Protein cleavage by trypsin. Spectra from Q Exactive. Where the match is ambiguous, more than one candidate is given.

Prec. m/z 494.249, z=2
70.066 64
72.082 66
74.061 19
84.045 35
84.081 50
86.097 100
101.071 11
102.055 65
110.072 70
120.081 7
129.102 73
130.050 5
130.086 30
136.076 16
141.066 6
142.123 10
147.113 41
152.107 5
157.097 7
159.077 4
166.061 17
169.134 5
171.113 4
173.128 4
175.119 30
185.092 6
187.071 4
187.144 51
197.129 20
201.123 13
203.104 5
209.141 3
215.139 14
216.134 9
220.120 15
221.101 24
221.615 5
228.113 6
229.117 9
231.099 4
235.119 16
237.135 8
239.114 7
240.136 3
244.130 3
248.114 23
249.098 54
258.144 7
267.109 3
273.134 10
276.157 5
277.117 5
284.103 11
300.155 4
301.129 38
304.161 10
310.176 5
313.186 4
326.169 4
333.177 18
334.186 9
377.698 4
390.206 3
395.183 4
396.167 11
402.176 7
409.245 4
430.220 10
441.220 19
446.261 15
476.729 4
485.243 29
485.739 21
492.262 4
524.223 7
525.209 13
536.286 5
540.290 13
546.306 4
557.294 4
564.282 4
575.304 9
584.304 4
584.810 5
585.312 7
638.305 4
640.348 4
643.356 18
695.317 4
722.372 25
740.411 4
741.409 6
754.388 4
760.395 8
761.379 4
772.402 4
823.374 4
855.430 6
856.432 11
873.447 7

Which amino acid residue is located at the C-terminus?
Lysine, K.

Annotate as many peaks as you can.
immonium E-H2O (84.045); immonium K-NH3 (84.081); immonium L/I (86.097); a1 (101.071); immonium E (102.055); immonium H (110.072); immonium F (120.081); y1-H2O (129.102); y1-NH3 (130.086); y1 (147.113); b2-H2O (248.114); b2-NH3 (249.098); y2-H2O (258.144); y2 (276.157); internal ELG (300.155); y3 (333.177); b3-H2O (395.183); b3-NH3 (396.167); y7++ (430.220); y4 (446.261); parent-H2O++ (485.243); parent-NH3++ (485.739); b4-H2O (524.223); b4-NH3 (525.209); y5-H2O (557.294); y5 (575.304); b6-NH3 (695.317); y6 (722.372); b7-H2O (823.374)

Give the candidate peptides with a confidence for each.
QHFELGEK
Confidence in the match: 99%
Probable second peptide in the scan: YHTLGTEPSKDTVVHER (4+), giving y1 (175.119); b2 (301.129); y2 (304.161); b3 (402.176); y3 (441.220); y4 (540.290); y7 (855.430)